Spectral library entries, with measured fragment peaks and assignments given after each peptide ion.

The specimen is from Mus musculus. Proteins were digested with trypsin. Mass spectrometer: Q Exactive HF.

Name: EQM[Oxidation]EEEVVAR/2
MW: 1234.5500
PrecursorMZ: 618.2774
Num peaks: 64
241.076 161 b2-NH3
246.156 93 y2
307.087 95
342.142 110
345.221 503 y3
348.895 113
357.259 85
370.102 356
393.888 79
430.907 83
431.180 82
436.828 95
437.885 83
442.270 105
444.290 90 y4
448.716 124
453.138 95
457.726 109
458.232 140
473.162 109
476.250 97
480.727 199 y8-H2O++
485.751 91
489.732 106 y8++
490.733 106
498.706 79
500.745 100
501.747 110
516.190 85
536.191 85
538.207 90
544.753 113 y9-H2O++
545.286 105
549.738 144
552.751 304
555.258 79
555.316 216 y5-H2O
556.568 85
560.254 116
568.272 262
573.330 695 y5
577.276 348
580.909 169
582.177 112
583.223 104
608.300 81
627.208 98
645.208 91 b5-H2O
702.313 118
702.372 998 y6
774.256 89 b6-H2O
775.292 81
812.372 95
813.405 198 y7-H2O
828.410 90
831.418 999 y7
887.428 171
893.389 112
897.422 113
903.439 102
914.455 369 y8-CH4SO
978.451 179 y8
979.453 212 y8 isotope
1171.549 320
Confidence in the match: 0.99

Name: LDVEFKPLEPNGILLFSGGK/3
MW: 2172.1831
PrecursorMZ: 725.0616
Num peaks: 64
229.113 50 b2
269.119 25
328.181 54 b3
340.181 25
376.181 37 internal VEF
379.917 21
387.211 28
398.263 22
429.230 52 a4
439.211 28 b4-H2O
457.222 88 b4
468.278 95 internal KPLE
491.209 41 internal DVEF
495.250 152 y5
522.285 41
542.803 119 y11-H2O++
556.292 33
576.301 53 b10-NH3++
585.313 38
598.318 35
604.290 119 b5
608.303 27 internal PLEPNG
608.337 224 y6
608.370 36 internal PNGILL
615.341 89
643.021 31
649.027 46 y18+++
660.862 21
693.390 22
721.419 624 y7
721.906 86
732.387 56 b6
738.288 21
745.383 25
776.939 22 y15-NH3++
834.502 103 y8
842.447 71
849.472 20
851.971 28
891.526 161 y9
942.523 78 b8
1005.570 74 y10
1016.536 21
1053.562 33 b9-H2O
1071.568 552 b9
1084.600 218 y11-H2O
1102.618 999 y11
1282.665 65 b11
1339.683 164 b12
1407.746 74
1424.772 110 y14-NH3
1452.766 89 b13
1569.893 204 y15
1699.943 31 y16-NH3
1716.965 218 y16
1827.993 105 y17-H2O
1846.003 554 y17
1928.041 123 y18-NH3
1932.044 33
1945.067 430 y18
2044.080 72
2060.098 341 y19
2155.167 197
2173.172 144 p
Confidence in the match: 0.99